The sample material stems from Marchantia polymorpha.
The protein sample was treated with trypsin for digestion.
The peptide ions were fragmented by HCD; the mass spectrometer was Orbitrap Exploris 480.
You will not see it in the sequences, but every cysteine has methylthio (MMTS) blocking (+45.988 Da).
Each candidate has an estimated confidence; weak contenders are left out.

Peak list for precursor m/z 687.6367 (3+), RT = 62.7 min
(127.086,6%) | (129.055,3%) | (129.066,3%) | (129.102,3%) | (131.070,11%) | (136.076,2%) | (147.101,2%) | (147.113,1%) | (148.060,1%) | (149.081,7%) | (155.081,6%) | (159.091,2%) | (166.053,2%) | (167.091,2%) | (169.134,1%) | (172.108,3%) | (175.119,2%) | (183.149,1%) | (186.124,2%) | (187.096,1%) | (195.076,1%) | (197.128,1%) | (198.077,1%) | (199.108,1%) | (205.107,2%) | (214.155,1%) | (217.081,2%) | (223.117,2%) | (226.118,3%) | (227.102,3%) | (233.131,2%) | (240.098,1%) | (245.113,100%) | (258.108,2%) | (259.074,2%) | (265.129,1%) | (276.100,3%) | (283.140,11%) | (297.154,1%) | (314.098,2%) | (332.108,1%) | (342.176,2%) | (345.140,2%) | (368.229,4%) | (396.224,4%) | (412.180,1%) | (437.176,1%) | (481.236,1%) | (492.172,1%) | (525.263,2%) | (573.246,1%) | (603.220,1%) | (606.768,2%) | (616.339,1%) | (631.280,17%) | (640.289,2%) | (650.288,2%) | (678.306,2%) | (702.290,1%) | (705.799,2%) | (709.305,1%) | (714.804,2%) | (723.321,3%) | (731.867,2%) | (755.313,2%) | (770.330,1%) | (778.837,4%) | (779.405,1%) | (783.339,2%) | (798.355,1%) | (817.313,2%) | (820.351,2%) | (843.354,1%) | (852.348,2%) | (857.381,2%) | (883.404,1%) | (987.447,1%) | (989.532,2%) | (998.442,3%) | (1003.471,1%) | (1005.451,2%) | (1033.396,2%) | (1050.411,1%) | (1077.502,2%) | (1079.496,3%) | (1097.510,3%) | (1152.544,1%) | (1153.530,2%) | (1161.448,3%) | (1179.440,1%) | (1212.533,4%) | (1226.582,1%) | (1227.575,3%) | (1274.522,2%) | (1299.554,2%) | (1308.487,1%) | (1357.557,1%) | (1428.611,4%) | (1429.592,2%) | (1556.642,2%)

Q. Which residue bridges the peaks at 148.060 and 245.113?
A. Gap: 97.053 | Match: proline (P) | Residue mass: 97.053

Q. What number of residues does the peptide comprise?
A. 18 residues in total.

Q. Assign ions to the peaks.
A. [(148.060, "y1"), (245.113, "y2"), (155.081, "b2"), (283.140, "b3"), (396.224, "b4"), (525.263, "b5"), (640.289, "b6"), (755.313, "b7"), (883.404, "b8"), (998.442, "b9"), (1097.510, "b10"), (1212.533, "b11"), (606.768, "b11(2+)"), (1299.554, "b12"), (650.288, "b12(2+)"), (1428.611, "b13"), (714.804, "b13(2+)"), (1556.642, "b14"), (778.837, "b14(2+)"), (852.348, "b15(2+)"), (227.102, "y2-H2O"), (1161.448, "y10-NH3"), (702.290, "y12-H2O(2+)"), (265.129, "b3-H2O"), (1079.496, "b10-H2O"), (705.799, "b13-H2O(2+)"), (770.330, "b14-NH3(2+)"), (843.354, "b15-H2O(2+)"), (127.086, "a2"), (368.229, "a4"), (217.081, "int(SE)"), (226.118, "int(PQ)"), (240.098, "int(EQ-H2O)"), (258.108, "int(EQ)"), (276.100, "int(QM(ox))"), (314.098, "int(DSE-H2O)"), (332.108, "int(DSE)"), (345.140, "int(SEQ)"), (492.172, "int(SEQM(ox))")]

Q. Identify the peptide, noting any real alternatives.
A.
1. GPQIEDDKDVDSEQM(ox)IPE (99%)

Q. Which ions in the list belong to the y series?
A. y1 and y2.

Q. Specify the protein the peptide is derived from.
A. T-complex protein 1 subunit gamma (Mp_7g14360, A0AAF6BZI4), residues 539 to 556 (other genes whose proteins hold it: 1).

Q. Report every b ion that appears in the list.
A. b2, b3, b4, b5, b6, b7, b8, b9, b10, b11, b12, b13, b14 and b15.